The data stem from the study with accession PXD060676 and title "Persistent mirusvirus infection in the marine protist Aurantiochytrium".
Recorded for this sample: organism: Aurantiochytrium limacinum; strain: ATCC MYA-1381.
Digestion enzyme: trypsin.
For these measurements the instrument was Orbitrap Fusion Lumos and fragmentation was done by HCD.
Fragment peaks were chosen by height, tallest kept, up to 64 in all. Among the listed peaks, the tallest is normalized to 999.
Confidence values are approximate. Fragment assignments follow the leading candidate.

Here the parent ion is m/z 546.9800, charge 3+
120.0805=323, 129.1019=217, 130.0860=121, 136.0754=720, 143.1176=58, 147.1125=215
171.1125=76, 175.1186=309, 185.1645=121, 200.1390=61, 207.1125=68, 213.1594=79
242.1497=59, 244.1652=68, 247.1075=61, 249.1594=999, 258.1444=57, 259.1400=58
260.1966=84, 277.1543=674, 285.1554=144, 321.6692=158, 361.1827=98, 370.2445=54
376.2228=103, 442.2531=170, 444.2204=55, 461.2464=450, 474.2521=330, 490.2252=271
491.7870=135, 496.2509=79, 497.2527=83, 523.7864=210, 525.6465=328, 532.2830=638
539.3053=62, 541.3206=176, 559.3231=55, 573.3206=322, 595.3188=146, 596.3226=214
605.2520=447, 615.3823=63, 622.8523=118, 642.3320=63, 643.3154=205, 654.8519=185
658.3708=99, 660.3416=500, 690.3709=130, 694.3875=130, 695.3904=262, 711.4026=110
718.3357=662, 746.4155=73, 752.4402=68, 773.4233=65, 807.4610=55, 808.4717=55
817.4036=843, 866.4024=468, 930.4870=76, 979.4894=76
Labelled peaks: 147.1125 [y1 +K], 260.1966 [y2 +L], 807.4610 [y7], 474.2521 [b8++], 523.7864 [b9++ +V], 573.3206 [b10++ +V], 654.8519 [b11++ +Y], 690.3709 [b12++ +A], 129.1019 [y1-H2O], 130.0860 [y1-NH3], 525.6465 [prec-CH4SO+++], 136.0754 [imm Y], 808.4717 [y7 M+1]
Best hit: R[Methyl]K[Methyl]TVTAM[Oxidation]DVVYALK, probability 65%; alternatively R[Methyl]KTVTAM[Oxidation]D[Methyl]VVYALK, probability 10%; alternatively RK[Methyl]TVTAM[Oxidation]D[Methyl]VVYALK, probability 5%; alternatively anything else, probability 20%
Observed mass: 1637.918 Da